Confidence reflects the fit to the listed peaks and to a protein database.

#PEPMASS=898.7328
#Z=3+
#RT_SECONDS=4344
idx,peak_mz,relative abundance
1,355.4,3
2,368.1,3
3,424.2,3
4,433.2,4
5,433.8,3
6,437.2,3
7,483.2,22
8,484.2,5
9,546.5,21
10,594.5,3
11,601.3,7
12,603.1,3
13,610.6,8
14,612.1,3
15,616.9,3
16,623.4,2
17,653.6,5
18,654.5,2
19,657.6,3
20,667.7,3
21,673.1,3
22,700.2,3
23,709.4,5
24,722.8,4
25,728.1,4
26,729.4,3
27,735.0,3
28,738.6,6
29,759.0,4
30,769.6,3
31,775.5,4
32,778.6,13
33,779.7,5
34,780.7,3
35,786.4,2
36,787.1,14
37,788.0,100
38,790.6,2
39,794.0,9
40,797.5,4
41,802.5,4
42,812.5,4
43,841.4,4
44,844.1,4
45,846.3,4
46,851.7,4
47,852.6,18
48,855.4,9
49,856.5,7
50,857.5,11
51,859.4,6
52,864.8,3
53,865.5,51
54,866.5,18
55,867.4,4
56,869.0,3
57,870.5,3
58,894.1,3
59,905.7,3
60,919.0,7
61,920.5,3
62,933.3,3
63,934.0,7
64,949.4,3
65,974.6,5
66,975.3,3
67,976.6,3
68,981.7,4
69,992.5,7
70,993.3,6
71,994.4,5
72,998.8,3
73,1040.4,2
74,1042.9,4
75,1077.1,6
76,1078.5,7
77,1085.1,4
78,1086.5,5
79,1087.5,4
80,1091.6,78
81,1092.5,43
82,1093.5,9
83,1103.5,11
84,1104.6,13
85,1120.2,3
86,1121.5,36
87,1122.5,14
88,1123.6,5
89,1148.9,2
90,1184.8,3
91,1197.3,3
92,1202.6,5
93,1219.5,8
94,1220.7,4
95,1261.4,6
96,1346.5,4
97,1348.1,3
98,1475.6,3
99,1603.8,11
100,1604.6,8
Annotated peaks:
- 437.2: y_3
- 865.5: y_7
- 1091.6: y_9
- 546.5: y_9^2
- 1219.5: y_10
- 610.6: y_10^2
- 787.1: y_13^2
- 992.5: b_8
- 1121.5: b_9
- 1346.5: b_11
- 1475.6: b_12
- 1603.8: b_13
- 802.5: b_13^2
- 778.6: y_13-H2O^2
- 1103.5: b_9-H2O
- 1104.6: b_9-NH3
- 866.5: y_7 isotope
- 1092.5: y_9 isotope
- 1122.5: b_9 isotope
- 1220.7: y_10 isotope
- 1604.6: b_13 isotope
Sequences that fit:
1. EVK[Carbamyl]QDGEYEPQEQPEPDTDYVR - 50%
2. [Carbamyl]-EVKQDGEYEPQEQPEPDTDYVR - 35%
Observed mass: 2693.177 Da

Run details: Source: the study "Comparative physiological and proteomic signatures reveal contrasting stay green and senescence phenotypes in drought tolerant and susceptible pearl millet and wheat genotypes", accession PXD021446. Species listed for the study: Triticum aestivum and [Pennisetum] glaucum subsp. monodii. Recorded for this sample: extract: total protein, SDS-PAGE pre-fractionated, in-gel tryptic digest. enzyme=trypsin. MS/MS on LTQ Orbitrap Elite, fragmentation by CID. MS2 resolution: low (0.5 m/z tolerance).